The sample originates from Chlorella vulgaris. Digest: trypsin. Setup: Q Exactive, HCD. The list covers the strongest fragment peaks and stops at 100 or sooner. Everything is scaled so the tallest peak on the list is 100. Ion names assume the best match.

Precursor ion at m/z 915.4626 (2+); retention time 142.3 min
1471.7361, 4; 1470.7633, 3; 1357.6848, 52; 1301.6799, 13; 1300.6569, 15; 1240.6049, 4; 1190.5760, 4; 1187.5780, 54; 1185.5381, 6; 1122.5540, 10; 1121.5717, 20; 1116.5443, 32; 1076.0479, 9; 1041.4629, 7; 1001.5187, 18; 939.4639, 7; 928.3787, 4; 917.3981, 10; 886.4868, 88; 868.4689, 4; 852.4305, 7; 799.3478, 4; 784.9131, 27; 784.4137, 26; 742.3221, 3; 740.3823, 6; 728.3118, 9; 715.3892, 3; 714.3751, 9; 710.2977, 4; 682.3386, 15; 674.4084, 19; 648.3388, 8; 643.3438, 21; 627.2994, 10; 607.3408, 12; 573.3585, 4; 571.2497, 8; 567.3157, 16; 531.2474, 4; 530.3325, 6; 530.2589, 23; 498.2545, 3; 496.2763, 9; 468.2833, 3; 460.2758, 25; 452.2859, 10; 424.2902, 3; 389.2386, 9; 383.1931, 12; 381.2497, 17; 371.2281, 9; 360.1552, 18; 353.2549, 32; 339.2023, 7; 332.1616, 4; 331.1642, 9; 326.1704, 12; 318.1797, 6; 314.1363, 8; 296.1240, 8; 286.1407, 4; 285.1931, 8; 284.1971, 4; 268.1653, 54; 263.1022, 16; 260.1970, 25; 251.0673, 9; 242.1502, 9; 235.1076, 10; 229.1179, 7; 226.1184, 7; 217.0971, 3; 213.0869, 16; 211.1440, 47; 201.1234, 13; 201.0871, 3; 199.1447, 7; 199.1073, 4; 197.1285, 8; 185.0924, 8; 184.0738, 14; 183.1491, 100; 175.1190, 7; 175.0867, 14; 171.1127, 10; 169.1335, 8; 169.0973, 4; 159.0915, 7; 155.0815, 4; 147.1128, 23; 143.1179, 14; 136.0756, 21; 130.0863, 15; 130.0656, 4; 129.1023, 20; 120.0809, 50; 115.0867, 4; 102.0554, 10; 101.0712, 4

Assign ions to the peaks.
147.1128 y1
260.1970 y2
389.2386 y3
460.2758 y4
573.3585 y5
674.4084 y6
886.4868 y8
1001.5187 y9
1116.5443 y10
1187.5780 y11
1300.6569 y12
1357.6848 y13
1470.7633 y14
784.4137 y15^2+
263.1022 b2
360.1552 b3
530.2589 b5
643.3438 b6
714.3751 b7
129.1023 y1-H2O
130.0863 y1-NH3
371.2281 y3-H2O
868.4689 y8-H2O
235.1076 a2
332.1616 a3
143.1179 int(LG-CO)
171.1127 int(LG)
183.1491 int(PL-CO)
185.0924 int(DP-CO)
201.0871 int(AE)
211.1440 int(PL)
213.0869 int(DP)
242.1502 int(GLA)
268.1653 int(PLG)
284.1971 int(LGL)
296.1240 int(PDT-H2O)
314.1363 int(PDT)
326.1704 int(DPL)
381.2497 int(PLGL)
383.1931 int(DPLG)
452.2859 int(PLGLA)
498.2545 int(PDTLA)
567.3157 int(PLGLAD)
627.2994 int(PDTLAE)
102.0554 immonium E
120.0809 immonium F
784.9131 y15^2+ isotope

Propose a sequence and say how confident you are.
FDPLGLADDPDTLAELK
Confidence in the match: high, 99%

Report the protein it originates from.
Chlorophyll a-b binding protein, chloroplastic (D9Q98_003898, A0A9D4YXW0), residues 188 to 204 (not unique: other genes encoding it, 1).

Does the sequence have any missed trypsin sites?
No, none.

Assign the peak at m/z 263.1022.
The ion at m/z 263.1022 is b2, corresponding to the first 2 residues (FD), charge 1+.

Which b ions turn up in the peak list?
b2, b3, b5, b6 and b7.